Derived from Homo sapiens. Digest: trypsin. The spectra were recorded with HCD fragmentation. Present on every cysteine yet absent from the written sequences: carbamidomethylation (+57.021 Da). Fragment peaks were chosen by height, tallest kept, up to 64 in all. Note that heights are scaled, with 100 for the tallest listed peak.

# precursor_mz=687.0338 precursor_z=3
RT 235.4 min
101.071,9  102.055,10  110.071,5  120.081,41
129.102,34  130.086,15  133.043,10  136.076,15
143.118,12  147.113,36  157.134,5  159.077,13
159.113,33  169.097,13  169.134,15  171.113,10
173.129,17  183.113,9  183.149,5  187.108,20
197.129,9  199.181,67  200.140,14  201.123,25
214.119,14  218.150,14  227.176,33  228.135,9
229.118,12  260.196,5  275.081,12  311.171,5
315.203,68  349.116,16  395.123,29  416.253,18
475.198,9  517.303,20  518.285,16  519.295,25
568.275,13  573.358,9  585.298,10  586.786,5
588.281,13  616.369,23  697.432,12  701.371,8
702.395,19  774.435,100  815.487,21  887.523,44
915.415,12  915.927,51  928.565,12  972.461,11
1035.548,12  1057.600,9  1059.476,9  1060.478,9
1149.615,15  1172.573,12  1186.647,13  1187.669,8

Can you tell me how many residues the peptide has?
20 residues.

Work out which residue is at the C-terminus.
Lysine, written K.

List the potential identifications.
VNNSGISLCNLISAVTTPAK
Match confidence: 99%

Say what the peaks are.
[(129.102, "y1-H2O"), (130.086, "y1-NH3"), (133.043, "imm. C(cam)"), (147.113, "y1"), (200.140, "y2-H2O"), (201.123, "y2-NH3"), (214.119, "b2"), (218.150, "y2"), (315.203, "y3"), (416.253, "y4"), (475.198, "internal SLCN"), (517.303, "y5"), (568.275, "b6-NH3"), (585.298, "b6"), (616.369, "y6"), (774.435, "y8"), (887.523, "y9"), (1059.476, "b10"), (1060.478, "b10 M+1"), (1172.573, "b11")]